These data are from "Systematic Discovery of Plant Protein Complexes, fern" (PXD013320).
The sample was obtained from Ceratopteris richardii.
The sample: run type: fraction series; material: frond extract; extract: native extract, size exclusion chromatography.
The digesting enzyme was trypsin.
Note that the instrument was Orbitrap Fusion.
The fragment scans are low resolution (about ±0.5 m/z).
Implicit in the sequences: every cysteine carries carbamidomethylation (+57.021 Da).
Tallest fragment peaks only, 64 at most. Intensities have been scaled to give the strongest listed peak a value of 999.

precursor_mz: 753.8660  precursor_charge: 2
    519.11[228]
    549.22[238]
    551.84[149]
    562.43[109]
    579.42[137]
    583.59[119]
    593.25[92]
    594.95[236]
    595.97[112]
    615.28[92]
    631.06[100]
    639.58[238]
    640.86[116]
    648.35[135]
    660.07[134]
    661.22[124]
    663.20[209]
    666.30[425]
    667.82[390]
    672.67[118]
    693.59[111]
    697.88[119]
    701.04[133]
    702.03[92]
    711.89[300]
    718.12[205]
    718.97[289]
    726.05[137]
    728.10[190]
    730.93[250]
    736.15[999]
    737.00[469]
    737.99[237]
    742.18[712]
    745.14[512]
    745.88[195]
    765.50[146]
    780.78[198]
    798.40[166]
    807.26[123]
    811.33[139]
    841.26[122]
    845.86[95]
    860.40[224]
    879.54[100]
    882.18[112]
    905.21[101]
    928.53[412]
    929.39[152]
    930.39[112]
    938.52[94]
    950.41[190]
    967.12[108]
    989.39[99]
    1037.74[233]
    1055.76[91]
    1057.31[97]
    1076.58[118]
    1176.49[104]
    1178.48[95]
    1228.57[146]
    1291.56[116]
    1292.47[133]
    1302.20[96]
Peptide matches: {"SQDTFYVFSGISR": "99%"}
Mods: none
Formula: C68H99N17O22
Explained intensity: 25%
Bond coverage: 6 of 12
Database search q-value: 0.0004
Protein match: Aminopeptidase (KP509_09G084800, A0A8T2U8N0)
Protein positions: 806-818
Taxon: Ceratopteris richardii
Observed mass: 1505.717 Da
Residues the ladder does not order: S1-Q2, T4-F5, S9-R13
What each peak is:
    519.11[228] y5
    549.22[238] n/a
    551.84[149] n/a
    562.43[109] n/a
    579.42[137] n/a
    583.59[119] n/a
    593.25[92] n/a
    594.95[236] n/a
    595.97[112] n/a
    615.28[92] n/a
    631.06[100] n/a
    639.58[238] n/a
    640.86[116] n/a
    648.35[135] n/a
    660.07[134] n/a
    661.22[124] n/a
    663.20[209] n/a
    666.30[425] y6
    667.82[390] n/a
    672.67[118] n/a
    693.59[111] n/a
    697.88[119] n/a
    701.04[133] n/a
    702.03[92] n/a
    711.89[300] n/a
    718.12[205] n/a
    718.97[289] n/a
    726.05[137] n/a
    728.10[190] n/a
    730.93[250] n/a
    736.15[999] n/a
    737.00[469] n/a
    737.99[237] n/a
    742.18[712] b6
    745.14[512] p-H2O++
    745.88[195] n/a
    765.50[146] y7
    780.78[198] n/a
    798.40[166] n/a
    807.26[123] n/a
    811.33[139] n/a
    841.26[122] b7
    845.86[95] n/a
    860.40[224] n/a
    879.54[100] n/a
    882.18[112] n/a
    905.21[101] n/a
    928.53[412] y8
    929.39[152] y8 isotope
    930.39[112] n/a
    938.52[94] n/a
    950.41[190] n/a
    967.12[108] n/a
    989.39[99] n/a
    1037.74[233] n/a
    1055.76[91] n/a
    1057.31[97] n/a
    1076.58[118] n/a
    1176.49[104] y10
    1178.48[95] n/a
    1228.57[146] b11-NH3
    1291.56[116] y11
    1292.47[133] n/a
    1302.20[96] n/a